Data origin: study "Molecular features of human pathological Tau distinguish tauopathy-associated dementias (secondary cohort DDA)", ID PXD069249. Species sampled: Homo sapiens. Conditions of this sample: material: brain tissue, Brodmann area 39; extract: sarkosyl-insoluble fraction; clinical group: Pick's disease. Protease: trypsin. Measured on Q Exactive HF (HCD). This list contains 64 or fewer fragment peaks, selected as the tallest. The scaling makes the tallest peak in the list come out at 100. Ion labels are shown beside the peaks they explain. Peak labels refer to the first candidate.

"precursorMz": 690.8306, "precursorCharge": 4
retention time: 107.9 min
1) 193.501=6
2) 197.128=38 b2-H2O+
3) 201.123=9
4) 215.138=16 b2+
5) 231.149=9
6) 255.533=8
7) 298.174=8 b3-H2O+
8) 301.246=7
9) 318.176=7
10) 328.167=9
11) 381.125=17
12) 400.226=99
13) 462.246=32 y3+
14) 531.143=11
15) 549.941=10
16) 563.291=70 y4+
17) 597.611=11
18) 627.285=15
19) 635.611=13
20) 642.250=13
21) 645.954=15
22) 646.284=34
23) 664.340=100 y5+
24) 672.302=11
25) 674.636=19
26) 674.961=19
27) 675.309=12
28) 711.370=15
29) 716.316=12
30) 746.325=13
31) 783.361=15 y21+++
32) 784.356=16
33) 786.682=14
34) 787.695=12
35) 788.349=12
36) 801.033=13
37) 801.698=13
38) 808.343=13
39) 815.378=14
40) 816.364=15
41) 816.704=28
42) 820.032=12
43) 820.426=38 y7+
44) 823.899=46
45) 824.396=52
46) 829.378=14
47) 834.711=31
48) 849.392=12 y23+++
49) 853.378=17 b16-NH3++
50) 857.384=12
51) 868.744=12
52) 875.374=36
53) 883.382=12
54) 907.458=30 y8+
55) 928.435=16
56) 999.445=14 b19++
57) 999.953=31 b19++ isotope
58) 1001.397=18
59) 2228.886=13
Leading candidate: LTTPTYGDLNHLVSATMSGVTTC[Propionamide]LR plus a calcium ion in place of two protons (+37.947 Da), site not determined 40%